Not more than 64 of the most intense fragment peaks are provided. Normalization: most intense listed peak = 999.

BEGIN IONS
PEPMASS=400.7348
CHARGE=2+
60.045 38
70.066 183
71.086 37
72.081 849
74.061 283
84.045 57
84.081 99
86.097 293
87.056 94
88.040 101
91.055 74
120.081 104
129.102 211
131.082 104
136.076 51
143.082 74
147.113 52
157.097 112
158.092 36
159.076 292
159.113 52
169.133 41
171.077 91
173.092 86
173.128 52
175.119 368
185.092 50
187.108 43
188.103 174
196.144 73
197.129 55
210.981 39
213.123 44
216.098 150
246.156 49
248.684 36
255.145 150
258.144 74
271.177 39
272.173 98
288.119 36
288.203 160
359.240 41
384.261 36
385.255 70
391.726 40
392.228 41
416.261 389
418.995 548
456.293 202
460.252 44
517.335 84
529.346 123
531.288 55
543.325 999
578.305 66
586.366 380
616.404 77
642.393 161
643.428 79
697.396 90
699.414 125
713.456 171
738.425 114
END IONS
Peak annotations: 60.045 -> imm(S); 70.066 -> imm(P); 72.081 -> imm(V); 74.061 -> a1; 86.097 -> imm(L/I); 129.102 -> internal GV-CO; 131.082 -> a2; 157.097 -> internal GV; 158.092 -> y1-NH3; 159.076 -> b2; 159.113 -> internal VS-CO; 175.119 -> y1; 187.108 -> internal VS; 255.145 -> y2-NH3; 258.144 -> b3; 272.173 -> y2; 385.255 -> y3; 391.726 -> precursor-H2O^2; 392.228 -> precursor-H2O^2 M+1; 456.293 -> y4; 543.325 -> y5; 642.393 -> y6; 699.414 -> y7
Possible sequences:
1) TGVSALPR [99%]
PTMs: none
Molecular formula: C34H61N11O11
Error: -0.2 ppm
Explained intensity: 53%
Bonds covered: 7 of 7
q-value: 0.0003
Protein: Acetolactate synthase small subunit (ilvH, A0A060HPD7)

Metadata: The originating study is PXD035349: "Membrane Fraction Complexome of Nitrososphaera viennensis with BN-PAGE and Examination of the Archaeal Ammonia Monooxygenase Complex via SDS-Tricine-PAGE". Organism of origin: Nitrososphaera viennensis EN76. The sample: strain: EN76; material: membrane fraction; medium: freshwater medium with ammonium chloride and pyruvate; setting: continuous bioreactor culture; extract: n-dodecyl-beta-D-maltoside solubilised membrane proteins, gel bands. The sample was digested using trypsin. The instrument was Q Exactive HF. Peaks come from MaxQuant's processed lists, in which most multiply charged fragments are given as 1+.